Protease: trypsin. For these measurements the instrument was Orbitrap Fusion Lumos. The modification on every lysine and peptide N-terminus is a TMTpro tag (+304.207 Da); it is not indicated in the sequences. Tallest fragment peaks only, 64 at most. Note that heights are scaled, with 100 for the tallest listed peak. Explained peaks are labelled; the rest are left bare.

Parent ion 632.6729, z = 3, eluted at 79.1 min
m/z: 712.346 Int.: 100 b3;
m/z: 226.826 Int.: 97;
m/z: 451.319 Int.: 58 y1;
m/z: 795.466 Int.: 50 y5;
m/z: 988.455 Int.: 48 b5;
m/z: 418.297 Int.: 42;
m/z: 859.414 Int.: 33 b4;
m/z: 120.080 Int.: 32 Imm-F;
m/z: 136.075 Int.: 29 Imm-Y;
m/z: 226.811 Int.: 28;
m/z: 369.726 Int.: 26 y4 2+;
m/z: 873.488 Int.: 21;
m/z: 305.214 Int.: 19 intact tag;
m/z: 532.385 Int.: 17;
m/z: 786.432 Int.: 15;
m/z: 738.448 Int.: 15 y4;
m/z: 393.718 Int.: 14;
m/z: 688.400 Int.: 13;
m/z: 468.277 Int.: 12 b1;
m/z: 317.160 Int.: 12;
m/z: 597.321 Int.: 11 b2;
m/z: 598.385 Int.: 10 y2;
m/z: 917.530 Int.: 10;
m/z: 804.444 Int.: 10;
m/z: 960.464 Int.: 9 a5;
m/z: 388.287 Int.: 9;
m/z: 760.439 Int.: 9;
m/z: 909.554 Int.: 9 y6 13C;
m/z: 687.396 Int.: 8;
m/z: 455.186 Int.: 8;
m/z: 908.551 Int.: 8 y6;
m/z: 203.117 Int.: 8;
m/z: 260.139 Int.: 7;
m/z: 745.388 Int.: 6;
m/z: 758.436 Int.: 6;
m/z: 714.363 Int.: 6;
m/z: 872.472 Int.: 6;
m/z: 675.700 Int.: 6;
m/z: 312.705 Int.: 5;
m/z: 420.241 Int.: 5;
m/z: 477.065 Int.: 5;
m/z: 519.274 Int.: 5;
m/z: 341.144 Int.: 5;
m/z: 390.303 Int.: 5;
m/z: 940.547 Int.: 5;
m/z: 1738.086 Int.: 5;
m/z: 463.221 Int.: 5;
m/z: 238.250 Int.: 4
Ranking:
#1 YEDFELGGT(-18.01)FK, 90%
Mass error: +0.3 ppm
Bond coverage: 9 of 10
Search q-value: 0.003
Residues the ladder does not order: G8-T9